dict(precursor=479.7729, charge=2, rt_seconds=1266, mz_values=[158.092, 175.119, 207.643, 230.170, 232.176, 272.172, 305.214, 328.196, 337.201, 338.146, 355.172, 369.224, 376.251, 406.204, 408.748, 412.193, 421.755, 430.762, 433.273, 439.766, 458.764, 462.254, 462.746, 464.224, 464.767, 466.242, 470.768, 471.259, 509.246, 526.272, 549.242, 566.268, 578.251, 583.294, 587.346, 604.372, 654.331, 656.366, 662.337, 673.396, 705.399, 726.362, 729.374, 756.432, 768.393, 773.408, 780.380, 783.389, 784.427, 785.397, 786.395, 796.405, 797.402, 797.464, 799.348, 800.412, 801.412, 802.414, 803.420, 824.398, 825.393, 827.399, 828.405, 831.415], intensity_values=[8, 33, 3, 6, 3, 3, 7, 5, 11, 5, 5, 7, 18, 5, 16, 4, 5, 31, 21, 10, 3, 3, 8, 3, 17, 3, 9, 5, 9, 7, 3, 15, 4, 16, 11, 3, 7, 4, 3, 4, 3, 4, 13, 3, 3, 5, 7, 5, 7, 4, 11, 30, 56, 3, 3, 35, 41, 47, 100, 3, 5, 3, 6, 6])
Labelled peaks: 158.092 y(1)-NH3, 175.119 y(1), 305.214 cleaved tag, 355.172 y(3)-NH3, 376.251 b(1), 412.193 y(4)-NH3, 433.273 b(2), 470.768 parent-H2O^2, 471.259 parent-NH3^2, 509.246 y(5)-NH3, 526.272 y(5), 566.268 y(6)-NH3, 583.294 y(6), 587.346 b(4), 656.366 b(5), 756.432 a(6), 784.427 b(6)
Possible sequences:
* [TMTpro]-AGPGS[Dehydrated]QR	0.90
Modifications: a TMTpro tag on the N-terminus and dehydration on S5; Theoretical neutral mass: 957.5317 Da; Error: -0.4 ppm; Matched intensity: 25%; Organism: Homo sapiens; Neutral mass: 957.531 Da; Stretches of unproven order: P3-G4

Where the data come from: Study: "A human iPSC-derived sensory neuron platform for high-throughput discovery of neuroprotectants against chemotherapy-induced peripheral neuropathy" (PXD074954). Source organism: Homo sapiens. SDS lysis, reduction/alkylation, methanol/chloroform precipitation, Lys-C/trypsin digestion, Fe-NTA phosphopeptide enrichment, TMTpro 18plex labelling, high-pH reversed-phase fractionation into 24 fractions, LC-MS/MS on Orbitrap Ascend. The sample: run type: fraction series; extract: Fe-NTA phosphopeptide enrichment; fraction: 9. The peptides come from proteins digested with trypsin. Tandem mass spectra were obtained on Orbitrap Ascend by means of HCD fragmentation.